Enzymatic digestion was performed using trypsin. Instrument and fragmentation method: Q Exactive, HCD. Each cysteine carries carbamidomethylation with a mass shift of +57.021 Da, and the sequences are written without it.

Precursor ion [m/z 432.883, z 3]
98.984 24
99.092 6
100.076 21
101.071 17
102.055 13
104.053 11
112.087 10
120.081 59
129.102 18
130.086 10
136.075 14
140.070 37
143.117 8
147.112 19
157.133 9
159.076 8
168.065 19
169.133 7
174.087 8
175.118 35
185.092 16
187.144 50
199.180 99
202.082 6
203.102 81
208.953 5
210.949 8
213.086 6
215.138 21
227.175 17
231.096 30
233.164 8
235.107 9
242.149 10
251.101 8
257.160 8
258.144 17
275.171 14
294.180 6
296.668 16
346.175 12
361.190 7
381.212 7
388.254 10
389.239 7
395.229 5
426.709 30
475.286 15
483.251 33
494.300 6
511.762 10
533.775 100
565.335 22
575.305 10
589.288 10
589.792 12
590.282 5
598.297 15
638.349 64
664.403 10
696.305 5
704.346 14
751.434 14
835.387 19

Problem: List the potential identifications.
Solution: TETLMENFRR - 99%

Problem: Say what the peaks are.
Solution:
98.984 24 none
99.092 6 none
100.076 21 none
101.071 17 none
102.055 13 E immonium
104.053 11 M immonium
112.087 10 R-NH3 immonium
120.081 59 F immonium
129.102 18 none
130.086 10 none
136.075 14 none
140.070 37 none
143.117 8 none
147.112 19 none
157.133 9 none
159.076 8 none
168.065 19 none
169.133 7 none
174.087 8 none
175.118 35 y1
185.092 16 none
187.144 50 none
199.180 99 none
202.082 6 none
203.102 81 a2
208.953 5 none
210.949 8 none
213.086 6 b2-H2O
215.138 21 none
227.175 17 none
231.096 30 b2
233.164 8 none
235.107 9 none
242.149 10 none
251.101 8 none
257.160 8 none
258.144 17 none
275.171 14 none
294.180 6 none
296.668 16 y4++
346.175 12 internal TLM
361.190 7 y5++
381.212 7 none
388.254 10 none
389.239 7 none
395.229 5 none
426.709 30 y6++
475.286 15 none
483.251 33 y7++
494.300 6 none
511.762 10 none
533.775 100 y8++
565.335 22 none
575.305 10 y4-NH3
589.288 10 y9-H2O++
589.792 12 y9-H2O++ isotope
590.282 5 none
598.297 15 y9++
638.349 64 none
664.403 10 none
696.305 5 none
704.346 14 y5-NH3
751.434 14 none
835.387 19 y6-NH3

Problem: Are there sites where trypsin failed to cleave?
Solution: It contains 1, located after R9.

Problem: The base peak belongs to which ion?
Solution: It is y8++ at m/z 533.775: the last 8 residues (TLMENFRR), charge 2+.

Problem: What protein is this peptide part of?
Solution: RuvB-like protein 1 (RVB1, Q03940), residues 118 to 127.